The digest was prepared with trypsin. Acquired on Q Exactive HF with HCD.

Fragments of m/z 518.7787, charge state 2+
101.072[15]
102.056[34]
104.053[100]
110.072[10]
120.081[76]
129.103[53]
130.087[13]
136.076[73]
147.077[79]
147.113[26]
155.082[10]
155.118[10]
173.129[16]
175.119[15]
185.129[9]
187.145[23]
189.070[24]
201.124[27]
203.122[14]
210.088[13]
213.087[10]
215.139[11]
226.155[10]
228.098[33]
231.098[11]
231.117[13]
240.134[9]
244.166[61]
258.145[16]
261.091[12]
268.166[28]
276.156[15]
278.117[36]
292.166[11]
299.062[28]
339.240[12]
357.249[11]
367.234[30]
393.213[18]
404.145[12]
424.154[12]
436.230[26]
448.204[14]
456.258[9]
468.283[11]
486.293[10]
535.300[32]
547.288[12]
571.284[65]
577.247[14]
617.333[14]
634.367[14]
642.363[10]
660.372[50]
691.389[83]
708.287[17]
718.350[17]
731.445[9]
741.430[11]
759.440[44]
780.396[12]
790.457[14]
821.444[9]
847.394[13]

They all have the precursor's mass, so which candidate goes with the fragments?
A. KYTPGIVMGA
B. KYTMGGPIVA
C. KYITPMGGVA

A. Matched b and y ions stand at 7 for A, 2 for B and 1 for C.

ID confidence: 0.99
Peak identities: 104.053 is imm M, 136.076 is imm Y, 147.077 is y2, 268.166 is PGI internal, 278.117 is y3, 292.166 is b2, 367.234 is PGIV internal, 393.213 is b3, 547.288 is b5, 642.363 is b6-H2O, 660.372 is b6, 731.445 is a7, 741.430 is b7-H2O, 759.440 is b7